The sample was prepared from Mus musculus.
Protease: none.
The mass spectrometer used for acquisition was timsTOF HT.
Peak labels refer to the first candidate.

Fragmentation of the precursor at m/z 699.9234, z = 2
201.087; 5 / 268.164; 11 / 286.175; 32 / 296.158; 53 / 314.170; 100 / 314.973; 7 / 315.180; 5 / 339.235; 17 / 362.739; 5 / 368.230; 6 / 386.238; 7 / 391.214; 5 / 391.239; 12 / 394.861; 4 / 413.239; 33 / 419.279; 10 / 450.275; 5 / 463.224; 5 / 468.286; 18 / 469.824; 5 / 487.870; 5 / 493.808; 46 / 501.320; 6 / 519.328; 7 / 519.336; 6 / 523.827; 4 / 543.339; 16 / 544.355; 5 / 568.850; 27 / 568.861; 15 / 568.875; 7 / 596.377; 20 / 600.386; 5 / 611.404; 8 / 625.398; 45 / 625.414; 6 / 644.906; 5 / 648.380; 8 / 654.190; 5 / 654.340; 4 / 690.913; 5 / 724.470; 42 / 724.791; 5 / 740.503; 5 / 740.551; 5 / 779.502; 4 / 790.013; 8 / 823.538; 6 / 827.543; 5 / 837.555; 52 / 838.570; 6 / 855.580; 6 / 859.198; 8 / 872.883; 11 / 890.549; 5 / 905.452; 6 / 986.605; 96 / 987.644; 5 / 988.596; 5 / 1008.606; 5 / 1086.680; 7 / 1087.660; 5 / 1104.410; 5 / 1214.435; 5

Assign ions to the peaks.
y3 +KLM 391.239
y4 +K 519.336
y5 +E 648.380
y8 +PLK 986.605
y8^2 493.808
y9^2 +V 543.339
b2 +(ac)-AS 201.087
b3 +L 314.170
b4 +V 413.239
b9 1008.606
b10^2 +K 568.850
b11^2 +L 625.398
y4-18 501.320
b3-18 296.158
a3 286.175
p-18^2 690.913
int. KEK-18 368.230
int. KEK 386.238
int. PLKEK 596.377
int. PLKEKK 724.470

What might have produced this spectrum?
  (ac)-ASLVPLKEKKLM | 99%

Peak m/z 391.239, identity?
mz=391.239; ion=y3; description=the last 3 residues (KLM), charge 1+

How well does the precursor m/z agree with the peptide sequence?
The error is +0.5 ppm, given a calculated m/z of 699.9231.

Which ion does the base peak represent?
The ion observed at m/z 314.170 is b3. It represents the first 3 residues (ASL), charge 1+.